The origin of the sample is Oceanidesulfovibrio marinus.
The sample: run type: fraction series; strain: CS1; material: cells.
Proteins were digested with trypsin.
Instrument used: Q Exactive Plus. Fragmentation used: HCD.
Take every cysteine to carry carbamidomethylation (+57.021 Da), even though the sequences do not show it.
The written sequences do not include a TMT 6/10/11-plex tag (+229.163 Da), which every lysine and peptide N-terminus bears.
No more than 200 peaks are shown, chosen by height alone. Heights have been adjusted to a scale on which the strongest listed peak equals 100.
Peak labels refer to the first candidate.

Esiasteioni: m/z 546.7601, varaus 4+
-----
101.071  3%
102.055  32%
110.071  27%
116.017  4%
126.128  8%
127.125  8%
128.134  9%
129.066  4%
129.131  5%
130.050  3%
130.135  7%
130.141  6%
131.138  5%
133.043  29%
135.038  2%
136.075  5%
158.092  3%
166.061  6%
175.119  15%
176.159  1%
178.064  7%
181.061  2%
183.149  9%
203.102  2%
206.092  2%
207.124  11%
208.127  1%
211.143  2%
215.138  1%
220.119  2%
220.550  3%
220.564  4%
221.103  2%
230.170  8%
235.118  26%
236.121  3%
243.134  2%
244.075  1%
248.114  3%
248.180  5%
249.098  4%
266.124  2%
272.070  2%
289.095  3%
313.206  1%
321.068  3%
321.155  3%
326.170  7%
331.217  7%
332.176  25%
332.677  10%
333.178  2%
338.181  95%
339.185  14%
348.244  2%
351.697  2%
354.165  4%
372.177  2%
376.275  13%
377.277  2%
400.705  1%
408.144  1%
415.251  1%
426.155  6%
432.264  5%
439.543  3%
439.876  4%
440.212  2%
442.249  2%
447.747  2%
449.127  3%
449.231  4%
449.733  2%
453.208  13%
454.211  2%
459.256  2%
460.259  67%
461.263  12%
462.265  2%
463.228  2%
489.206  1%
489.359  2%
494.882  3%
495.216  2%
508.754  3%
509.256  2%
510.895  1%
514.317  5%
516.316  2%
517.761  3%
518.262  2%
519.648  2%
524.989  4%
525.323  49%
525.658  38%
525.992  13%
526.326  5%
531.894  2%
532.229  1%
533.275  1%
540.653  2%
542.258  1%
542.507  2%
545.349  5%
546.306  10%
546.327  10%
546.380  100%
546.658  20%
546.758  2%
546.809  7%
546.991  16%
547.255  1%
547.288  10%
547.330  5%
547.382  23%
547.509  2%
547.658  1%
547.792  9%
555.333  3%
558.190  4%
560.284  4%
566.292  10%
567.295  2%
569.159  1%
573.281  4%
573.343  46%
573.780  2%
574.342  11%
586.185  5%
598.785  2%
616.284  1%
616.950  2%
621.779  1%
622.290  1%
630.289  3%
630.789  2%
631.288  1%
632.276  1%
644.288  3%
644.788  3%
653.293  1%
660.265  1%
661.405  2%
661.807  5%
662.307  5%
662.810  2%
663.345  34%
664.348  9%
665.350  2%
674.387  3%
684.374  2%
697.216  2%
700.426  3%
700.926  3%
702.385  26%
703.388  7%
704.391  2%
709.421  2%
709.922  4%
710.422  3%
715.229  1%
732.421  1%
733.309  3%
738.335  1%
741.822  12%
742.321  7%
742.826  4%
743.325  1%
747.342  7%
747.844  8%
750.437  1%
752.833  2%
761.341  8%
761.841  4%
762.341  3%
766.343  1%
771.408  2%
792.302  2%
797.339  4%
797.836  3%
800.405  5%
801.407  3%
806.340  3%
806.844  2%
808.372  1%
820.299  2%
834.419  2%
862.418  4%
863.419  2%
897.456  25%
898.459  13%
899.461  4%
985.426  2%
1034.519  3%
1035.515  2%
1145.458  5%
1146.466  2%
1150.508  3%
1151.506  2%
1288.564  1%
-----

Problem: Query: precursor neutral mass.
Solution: Take the m/z, subtract 1.00728, multiply what remains by 4, and you get 2183.011 Da.

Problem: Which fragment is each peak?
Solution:
y1 +R 175.119
y2 +Y 338.181
y3 +D 453.208
y4 +L 566.292
y5 +P 663.345
y5²⁺ 332.176
y6 +H 800.405
y6²⁺ 400.705
y7 +P 897.456
y7²⁺ 449.231
y8 +H 1034.519
y8²⁺ 517.761
y10²⁺ +CQ 661.807
y11²⁺ +C 741.822
y11³⁺ 494.882
y12²⁺ +E 806.340
b1 +T 331.217
b2 +E 460.259
b3 +L 573.343
b4 +E 702.385
b5 +C 862.418
b7 +CQ 1150.508
b8²⁺ +H 644.288
b10²⁺ +PH 761.341
b13³⁺ +PLD 616.284
y1-NH3 158.092
y2-NH3 321.155
y8-H2O²⁺ 508.754
y9-NH3²⁺ 573.281
y10-NH3²⁺ 653.293
y11-NH3²⁺ 733.309
y12-H2O²⁺ 797.339
b2-H2O 442.249
b3-H2O 555.333
b4-H2O 684.374
b10-NH3²⁺ 752.833
a2 432.264
a4 674.387
a5 834.419
p-H2O⁴⁺ 542.258
p-NH3⁴⁺ 542.507
p⁴⁺ 546.758
internal PL-CO 183.149
internal HP-CO 207.124
internal PL 211.143
internal EL-CO 215.138
internal HP 235.118
internal EL 243.134
internal QH 266.124
internal CQ 289.095
internal CC 321.068
internal PLD 326.170
internal ELE-H2O 354.165
internal ELE 372.177
internal CQH 426.155
internal CCQ 449.127
internal HPLD 463.228
internal PHPLD 560.284
internal CCQH 586.185
Q immonium 101.071
E immonium 102.055
H immonium 110.071
C(cam) immonium 133.043
Y immonium 136.075
cleaved tag 230.170
reporter 126.128
reporter 127.125
reporter 128.134
reporter 129.131
reporter 130.135
reporter 130.141
reporter 131.138
internal HP-CO isotope 208.127
internal HP isotope 236.121
y5²⁺ isotope 332.677
y5²⁺ 2nd isotope 333.178
y2 isotope 339.185
y7²⁺ isotope 449.733
y3 isotope 454.211
b2 isotope 461.263
b2 2nd isotope 462.265
y11³⁺ isotope 495.216
y8-H2O²⁺ isotope 509.256
y8²⁺ isotope 518.262
y4 isotope 567.295
y9-NH3²⁺ isotope 573.780
b3 isotope 574.342
b8²⁺ isotope 644.788
y10²⁺ isotope 662.307
y10²⁺ 2nd isotope 662.810
y5 isotope 664.348
y5 2nd isotope 665.350
b4 isotope 703.388
b4 2nd isotope 704.391
y11²⁺ isotope 742.321
y11²⁺ 2nd isotope 742.826
y11²⁺ 3rd isotope 743.325
b10²⁺ isotope 761.841
b10²⁺ 2nd isotope 762.341
y12-H2O²⁺ isotope 797.836
y6 isotope 801.407
y12²⁺ isotope 806.844
b5 isotope 863.419
y7 isotope 898.459
y7 2nd isotope 899.461
y8 isotope 1035.515
b7 isotope 1151.506

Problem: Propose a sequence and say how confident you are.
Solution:
1) TELECCQHPHPLDYR 99%